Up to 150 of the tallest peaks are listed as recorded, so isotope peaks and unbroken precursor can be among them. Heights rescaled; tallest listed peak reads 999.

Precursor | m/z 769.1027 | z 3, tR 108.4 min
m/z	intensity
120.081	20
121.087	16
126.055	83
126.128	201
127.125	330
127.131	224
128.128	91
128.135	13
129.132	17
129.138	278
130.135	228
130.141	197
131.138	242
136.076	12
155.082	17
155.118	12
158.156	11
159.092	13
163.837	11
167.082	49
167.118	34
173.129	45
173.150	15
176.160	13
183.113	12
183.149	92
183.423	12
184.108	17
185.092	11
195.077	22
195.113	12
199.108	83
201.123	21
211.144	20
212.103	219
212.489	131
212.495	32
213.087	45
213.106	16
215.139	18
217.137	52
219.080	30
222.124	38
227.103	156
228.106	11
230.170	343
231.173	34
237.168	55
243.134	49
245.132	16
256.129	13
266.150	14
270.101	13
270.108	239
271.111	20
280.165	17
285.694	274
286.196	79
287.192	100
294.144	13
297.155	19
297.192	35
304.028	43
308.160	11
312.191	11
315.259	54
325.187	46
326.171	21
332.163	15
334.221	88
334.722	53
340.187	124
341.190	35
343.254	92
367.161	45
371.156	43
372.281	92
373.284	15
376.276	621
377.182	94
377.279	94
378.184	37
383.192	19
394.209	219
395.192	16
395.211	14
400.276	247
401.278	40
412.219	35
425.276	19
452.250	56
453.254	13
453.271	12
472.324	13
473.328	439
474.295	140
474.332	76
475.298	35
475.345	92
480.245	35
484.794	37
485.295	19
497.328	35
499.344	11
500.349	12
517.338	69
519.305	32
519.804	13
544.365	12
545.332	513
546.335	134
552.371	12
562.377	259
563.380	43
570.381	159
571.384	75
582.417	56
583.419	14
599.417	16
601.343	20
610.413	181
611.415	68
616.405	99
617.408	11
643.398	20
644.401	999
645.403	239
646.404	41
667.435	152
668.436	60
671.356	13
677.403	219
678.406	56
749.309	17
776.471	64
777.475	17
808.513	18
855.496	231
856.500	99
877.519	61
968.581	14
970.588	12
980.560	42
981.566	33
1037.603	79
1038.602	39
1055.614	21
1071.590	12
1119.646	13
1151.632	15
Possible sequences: {"(tmt)-LMAVPNLSMLETVDSVK(tmt)": 0.99}
Error: +1.0 ppm | Bonds covered: 14 of 16 | Protein match: Pyridoxal phosphate homeostasis protein (Plpbp, Q9Z2Y8) | Position in protein: 105-121 | Taxon: Mus musculus | Observed mass: 2304.286 Da | Order not fixed by the main ion series: P5-N6, L10-E11
Annotated peaks: 126.128 (reporter ion); 127.125 (reporter ion); 127.131 (reporter ion); 128.128 (reporter ion); 128.135 (reporter ion); 129.132 (reporter ion); 129.138 (reporter ion); 130.135 (reporter ion); 130.141 (reporter ion); 131.138 (reporter ion); 173.129 (LS-CO internal); 183.113 (LS-H2O internal); 184.108 (PN-CO internal); 201.123 (LS internal); 212.103 (PN internal); 215.139 (LE-CO internal); 217.137 (ML-CO internal); 219.080 (SM internal); 230.170 (tag ion); 231.173 (tag ion 13C); 243.134 (LE internal); 245.132 (ML internal); 315.259 (a1); 325.187 (PNL internal); 332.163 (LSM internal); 343.254 (b1); 376.276 (y1); 377.279 (y1 13C); 412.219 (PNLS internal); 474.295 (b2); 475.298 (b2 13C); 475.345 (y2); 517.338 (a3); 544.365 (y3-H2O); 545.332 (b3); 546.335 (b3 13C); 562.377 (y3); 563.380 (y3 13C); 616.405 (a4); 617.408 (a4 13C); 644.401 (b4); 645.403 (b4 13C); 646.404 (b4 13C2); 677.403 (y4); 678.406 (y4 13C); 776.471 (y5); 777.475 (y5 13C); 855.496 (b6); 856.500 (b6 13C); 877.519 (y6); 968.581 (b7); 1037.603 (b8-H2O); 1038.602 (b8-H2O 13C); 1055.614 (b8); 1119.646 (y8)

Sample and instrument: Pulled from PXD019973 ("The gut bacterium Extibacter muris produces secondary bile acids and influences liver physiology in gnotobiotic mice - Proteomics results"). Sample source (organism): Mus musculus. Sample conditions: material: liver. Digest: trypsin. Instrument = Q Exactive HF.